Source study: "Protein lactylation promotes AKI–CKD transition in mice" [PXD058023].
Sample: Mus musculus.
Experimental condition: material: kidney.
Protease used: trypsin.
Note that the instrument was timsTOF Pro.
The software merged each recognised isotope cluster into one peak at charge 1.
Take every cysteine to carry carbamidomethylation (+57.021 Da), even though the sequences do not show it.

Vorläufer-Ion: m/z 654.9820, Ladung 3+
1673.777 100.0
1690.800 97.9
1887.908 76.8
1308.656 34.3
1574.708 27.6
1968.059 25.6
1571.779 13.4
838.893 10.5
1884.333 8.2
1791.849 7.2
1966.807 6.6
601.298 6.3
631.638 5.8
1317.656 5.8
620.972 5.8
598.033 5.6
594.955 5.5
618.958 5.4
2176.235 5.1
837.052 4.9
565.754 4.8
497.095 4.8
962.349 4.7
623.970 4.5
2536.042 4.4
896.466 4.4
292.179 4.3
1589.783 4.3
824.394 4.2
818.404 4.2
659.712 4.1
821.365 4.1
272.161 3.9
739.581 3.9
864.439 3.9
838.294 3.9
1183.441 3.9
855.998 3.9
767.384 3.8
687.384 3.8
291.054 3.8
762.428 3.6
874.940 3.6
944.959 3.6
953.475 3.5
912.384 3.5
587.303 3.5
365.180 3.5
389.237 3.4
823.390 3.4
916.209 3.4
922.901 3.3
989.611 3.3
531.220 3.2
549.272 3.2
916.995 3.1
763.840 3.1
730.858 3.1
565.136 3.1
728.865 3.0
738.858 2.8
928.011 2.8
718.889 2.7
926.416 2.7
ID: no reliable match
Neutral mass: 1961.924 Da